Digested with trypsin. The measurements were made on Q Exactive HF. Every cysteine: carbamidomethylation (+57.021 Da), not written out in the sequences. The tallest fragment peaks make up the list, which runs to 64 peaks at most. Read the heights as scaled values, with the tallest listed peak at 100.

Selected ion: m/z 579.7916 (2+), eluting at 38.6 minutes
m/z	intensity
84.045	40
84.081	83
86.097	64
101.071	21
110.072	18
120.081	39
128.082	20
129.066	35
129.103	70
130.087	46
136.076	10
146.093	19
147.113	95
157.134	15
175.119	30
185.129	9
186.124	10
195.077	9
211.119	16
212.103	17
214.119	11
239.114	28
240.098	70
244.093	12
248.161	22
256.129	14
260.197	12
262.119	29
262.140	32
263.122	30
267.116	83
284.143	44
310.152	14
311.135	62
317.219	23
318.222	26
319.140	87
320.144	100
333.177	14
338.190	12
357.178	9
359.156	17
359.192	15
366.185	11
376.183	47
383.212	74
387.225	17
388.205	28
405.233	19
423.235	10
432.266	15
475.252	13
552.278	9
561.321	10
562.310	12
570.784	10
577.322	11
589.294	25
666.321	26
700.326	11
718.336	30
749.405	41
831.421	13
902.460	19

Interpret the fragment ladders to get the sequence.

A precursor at m/z 579.7916 with charge 2+ means a neutral mass of 1157.569 Da.

The y series is read from the C-terminus and starts from water plus a proton (19.018):
y1 147.113: +128.095 = K
y2 262.140: +115.027 = D
y3 376.183: +114.043 = N
y4 475.252: +99.069 = V
y5 589.294: +114.042 = N
y6 718.336: +129.042 = E
y7 831.421: +113.085 = L/I
y8 902.460: +71.039 = A
Difference between MH+ and the last y ion: 256.12 = a gap consistent with Q + Q

These singly charged ions give only part of the sequence: [256.12 Da]ALENVNDK. Leu and Ile weigh the same, so both are written L.

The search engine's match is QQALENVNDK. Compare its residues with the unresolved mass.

The gap of 256.12 is QQ, calculated 256.117.
Calculated mass 1157.568 Da; observed 1157.569 Da.

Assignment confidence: 0.99
Peak assignments: 84.045 -> immonium E-H2O; 84.081 -> immonium K-NH3; 86.097 -> immonium L/I; 101.071 -> a1; 129.103 -> y1-H2O; 130.087 -> y1-NH3; 147.113 -> y1; 239.114 -> b2-H2O; 240.098 -> b2-NH3; 262.140 -> y2; 310.152 -> b3-H2O; 311.135 -> b3-NH3; 357.178 -> internal-LEN; 359.156 -> y3-NH3; 376.183 -> y3; 423.235 -> b4-H2O; 475.252 -> y4; 552.278 -> b5-H2O; 570.784 -> precursor-H2O++; 589.294 -> y5; 666.321 -> b6-H2O; 700.326 -> y6-H2O; 718.336 -> y6; 831.421 -> y7; 902.460 -> y8